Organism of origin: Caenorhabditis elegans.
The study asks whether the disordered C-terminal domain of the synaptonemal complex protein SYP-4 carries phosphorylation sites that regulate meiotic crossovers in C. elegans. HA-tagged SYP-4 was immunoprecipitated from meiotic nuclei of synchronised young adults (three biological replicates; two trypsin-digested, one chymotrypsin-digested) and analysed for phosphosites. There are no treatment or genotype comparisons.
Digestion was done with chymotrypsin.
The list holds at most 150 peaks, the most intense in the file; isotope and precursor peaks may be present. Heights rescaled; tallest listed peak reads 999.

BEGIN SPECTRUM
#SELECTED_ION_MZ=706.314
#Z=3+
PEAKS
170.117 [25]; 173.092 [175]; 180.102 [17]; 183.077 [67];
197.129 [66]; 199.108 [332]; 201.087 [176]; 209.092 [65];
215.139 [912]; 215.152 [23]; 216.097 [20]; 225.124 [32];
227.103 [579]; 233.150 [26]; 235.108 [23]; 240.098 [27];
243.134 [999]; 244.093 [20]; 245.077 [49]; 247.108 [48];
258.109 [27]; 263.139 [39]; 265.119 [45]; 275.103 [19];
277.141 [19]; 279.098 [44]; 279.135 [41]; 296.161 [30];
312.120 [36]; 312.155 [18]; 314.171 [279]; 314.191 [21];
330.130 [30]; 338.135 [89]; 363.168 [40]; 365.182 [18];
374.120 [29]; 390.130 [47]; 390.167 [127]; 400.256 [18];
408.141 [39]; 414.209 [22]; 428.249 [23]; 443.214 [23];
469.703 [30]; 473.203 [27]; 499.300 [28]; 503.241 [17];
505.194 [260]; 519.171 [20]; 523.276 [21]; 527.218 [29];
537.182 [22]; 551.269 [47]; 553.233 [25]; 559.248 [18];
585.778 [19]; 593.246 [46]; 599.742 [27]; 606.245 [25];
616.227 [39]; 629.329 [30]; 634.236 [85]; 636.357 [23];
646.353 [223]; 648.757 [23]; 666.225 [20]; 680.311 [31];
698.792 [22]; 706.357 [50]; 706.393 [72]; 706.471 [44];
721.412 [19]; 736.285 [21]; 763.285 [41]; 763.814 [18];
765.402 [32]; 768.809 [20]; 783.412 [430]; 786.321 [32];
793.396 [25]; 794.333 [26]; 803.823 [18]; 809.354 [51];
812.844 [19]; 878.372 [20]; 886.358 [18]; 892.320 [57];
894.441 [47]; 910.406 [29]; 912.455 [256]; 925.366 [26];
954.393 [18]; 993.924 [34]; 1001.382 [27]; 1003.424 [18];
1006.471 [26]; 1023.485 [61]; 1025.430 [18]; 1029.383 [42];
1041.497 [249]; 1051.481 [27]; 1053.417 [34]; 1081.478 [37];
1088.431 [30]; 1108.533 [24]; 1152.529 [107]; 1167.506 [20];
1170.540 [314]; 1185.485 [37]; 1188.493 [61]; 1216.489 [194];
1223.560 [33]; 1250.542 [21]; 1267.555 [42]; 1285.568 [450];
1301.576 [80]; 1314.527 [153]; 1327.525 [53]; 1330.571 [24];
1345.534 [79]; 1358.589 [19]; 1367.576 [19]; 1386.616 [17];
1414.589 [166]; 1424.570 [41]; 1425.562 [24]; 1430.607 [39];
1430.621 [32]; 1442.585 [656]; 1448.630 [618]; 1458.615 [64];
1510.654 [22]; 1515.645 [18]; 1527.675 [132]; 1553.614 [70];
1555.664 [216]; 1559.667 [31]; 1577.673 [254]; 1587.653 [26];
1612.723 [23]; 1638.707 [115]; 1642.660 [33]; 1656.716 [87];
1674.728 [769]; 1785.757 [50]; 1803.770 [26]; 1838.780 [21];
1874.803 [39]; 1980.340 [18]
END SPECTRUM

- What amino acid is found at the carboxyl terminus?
  T, threonine.

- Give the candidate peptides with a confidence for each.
  LEAEPEYDEEEHREQIT
How sure: firm, 99%

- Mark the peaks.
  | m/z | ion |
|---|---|
| 233.150 | y2 |
| 646.353 | y5 |
| 783.412 | y6 |
| 912.455 | y7 |
| 1041.497 | y8 |
| 1170.540 | y9 |
| 585.778 | y9^2 |
| 1285.568 | y10 |
| 1448.630 | y11 |
| 1577.673 | y12 |
| 1674.728 | y13 |
| 1803.770 | y14 |
| 1874.803 | y15 |
| 243.134 | b2 |
| 314.171 | b3 |
| 443.214 | b4 |
| 629.329 | y5-NH3 |
| 765.402 | y6-H2O |
| 894.441 | y7-H2O |
| 1023.485 | y8-H2O |
| 1152.529 | y9-H2O |
| 1267.555 | y10-H2O |
| 1430.621 | y11-H2O |
| 1559.667 | y12-H2O |
| 1656.716 | y13-H2O |
| 1785.757 | y14-H2O |
| 993.924 | y16-NH3^2 |
| 225.124 | b2-H2O |
| 296.161 | b3-H2O |
| 215.139 | a2 |
| 173.092 | int EA-CO |
| 183.077 | int EA-H2O |
| 199.108 | int EP-CO |
| 201.087 | int EA |
| 209.092 | int EP-H2O |
| 227.103 | int EP |
| 240.098 | int EQ-H2O |
| 245.077 | int DE |
| 258.109 | int EQ |
| 279.098 | int YD |
| 312.120 | int EAE-H2O |
| 330.130 | int EAE |
| 374.120 | int DEE |
| 390.130 | int EYD-H2O |
| 390.167 | int PEY |
| 408.141 | int EYD |
| 414.209 | int REQ |
| 505.194 | int PEYD |
| 537.182 | int EYDE |
| 551.269 | int HREQ |
| 634.236 | int PEYDE |

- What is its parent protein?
  Vitellogenin-6 (vit-6, P18948), residues 1083 to 1099.